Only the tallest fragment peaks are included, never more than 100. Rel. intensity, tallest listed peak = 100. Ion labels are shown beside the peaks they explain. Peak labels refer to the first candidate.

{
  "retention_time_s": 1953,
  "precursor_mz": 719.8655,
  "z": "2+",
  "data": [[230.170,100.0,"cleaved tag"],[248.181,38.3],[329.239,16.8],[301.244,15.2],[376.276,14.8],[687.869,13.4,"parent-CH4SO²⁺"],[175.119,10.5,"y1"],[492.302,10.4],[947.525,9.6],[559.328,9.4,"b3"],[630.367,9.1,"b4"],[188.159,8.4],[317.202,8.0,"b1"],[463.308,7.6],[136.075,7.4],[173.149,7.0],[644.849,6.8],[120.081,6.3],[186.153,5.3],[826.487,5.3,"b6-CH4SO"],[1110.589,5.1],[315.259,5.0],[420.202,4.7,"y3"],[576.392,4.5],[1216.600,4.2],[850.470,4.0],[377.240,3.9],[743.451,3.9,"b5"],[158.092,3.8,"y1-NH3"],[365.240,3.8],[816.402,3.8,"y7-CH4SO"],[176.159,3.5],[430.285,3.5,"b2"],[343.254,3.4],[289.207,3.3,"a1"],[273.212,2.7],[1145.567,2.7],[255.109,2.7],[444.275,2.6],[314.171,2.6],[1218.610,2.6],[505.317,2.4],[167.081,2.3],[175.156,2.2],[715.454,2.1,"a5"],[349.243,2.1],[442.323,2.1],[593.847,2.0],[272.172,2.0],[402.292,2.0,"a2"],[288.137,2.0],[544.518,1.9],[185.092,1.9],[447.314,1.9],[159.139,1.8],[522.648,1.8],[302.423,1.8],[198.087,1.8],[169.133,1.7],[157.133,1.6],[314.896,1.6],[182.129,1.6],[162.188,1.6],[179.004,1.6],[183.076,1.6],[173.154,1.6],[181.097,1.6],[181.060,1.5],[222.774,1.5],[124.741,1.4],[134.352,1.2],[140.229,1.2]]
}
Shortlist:
1. [+229.1629]-SIEALM[+15.9949]EMNR | highly likely, 90%
Monoisotopic mass: 1437.7159 Da | Precursor mass error: +0.4 ppm | Matched intensity: 41% | Bond coverage: 7 of 9 | From protein: Disks large homolog 3 (Dlg3, Q62936) | Residues: 779-788 | Measured neutral mass: 1437.716 Da | Residues whose order the peaks leave open: M6-E7, M8-N9

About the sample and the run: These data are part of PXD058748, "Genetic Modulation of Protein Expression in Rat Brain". Sample source (organism): Rattus norvegicus. Sample details: material: whole brain. The digesting enzyme was trypsin. The instrument was Orbitrap Fusion, and the fragmentation method was HCD.